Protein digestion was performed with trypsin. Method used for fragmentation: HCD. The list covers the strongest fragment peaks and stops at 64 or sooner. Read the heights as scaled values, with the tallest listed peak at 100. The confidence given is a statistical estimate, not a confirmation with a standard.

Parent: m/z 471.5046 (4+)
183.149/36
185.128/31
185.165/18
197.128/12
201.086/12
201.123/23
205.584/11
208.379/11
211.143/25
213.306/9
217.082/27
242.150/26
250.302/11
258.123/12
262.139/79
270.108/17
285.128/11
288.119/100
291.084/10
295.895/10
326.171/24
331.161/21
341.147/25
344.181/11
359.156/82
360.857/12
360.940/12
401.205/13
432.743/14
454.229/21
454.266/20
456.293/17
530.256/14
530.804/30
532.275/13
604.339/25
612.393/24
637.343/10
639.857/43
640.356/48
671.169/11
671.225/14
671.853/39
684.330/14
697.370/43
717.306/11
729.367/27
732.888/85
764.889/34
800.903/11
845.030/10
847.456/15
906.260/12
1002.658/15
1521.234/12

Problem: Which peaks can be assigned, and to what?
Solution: 456.293 y4 | 612.393 y5 | 432.743 y7^2 | 671.853 y11^2 | 729.367 y12^2 | 764.889 y13^2 | 185.128 b2 | 242.150 b3 | 847.456 y7-NH3 | 639.857 y11-CH4SO^2 | 697.370 y12-CH4SO^2 | 732.888 y13-CH4SO^2 | 640.356 y11-CH4SO^2 iso1

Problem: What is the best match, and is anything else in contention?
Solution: LAGIADAFLM(ox)HDRPIAR (0.99)

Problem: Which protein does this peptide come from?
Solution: Carbamoyltransferase (hypF, Q8KBJ0), residues 363 to 379.